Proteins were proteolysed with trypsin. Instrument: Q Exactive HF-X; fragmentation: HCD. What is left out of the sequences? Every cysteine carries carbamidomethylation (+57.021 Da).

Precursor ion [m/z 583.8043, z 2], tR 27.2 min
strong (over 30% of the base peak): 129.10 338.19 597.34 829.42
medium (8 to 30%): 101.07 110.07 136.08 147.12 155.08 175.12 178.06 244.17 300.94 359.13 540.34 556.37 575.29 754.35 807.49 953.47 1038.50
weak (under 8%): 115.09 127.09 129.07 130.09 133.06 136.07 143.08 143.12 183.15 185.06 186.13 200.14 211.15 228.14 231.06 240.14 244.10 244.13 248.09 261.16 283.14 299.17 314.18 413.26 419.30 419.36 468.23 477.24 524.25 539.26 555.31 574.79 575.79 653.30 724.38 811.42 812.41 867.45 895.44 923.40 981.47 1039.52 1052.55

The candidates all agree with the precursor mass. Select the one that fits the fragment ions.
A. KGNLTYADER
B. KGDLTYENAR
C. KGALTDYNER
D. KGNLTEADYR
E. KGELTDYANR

D
Looking at matched b and y ions, we get 7 for A, 4 for B, 4 for C, 10 for D and 4 for E.

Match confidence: 99%
Fragment assignments: 175.12 (y1), 338.19 (y2), 524.25 (y4), 653.30 (y5), 754.35 (y6), 981.47 (y8), 1038.50 (y9), 186.13 (b2), 413.26 (b4), 829.42 (b8), 283.14 (b3-NH3), 574.79 (precursor-H2O 2+), 575.29 (precursor-NH3 2+), 136.08 (Imm-Y)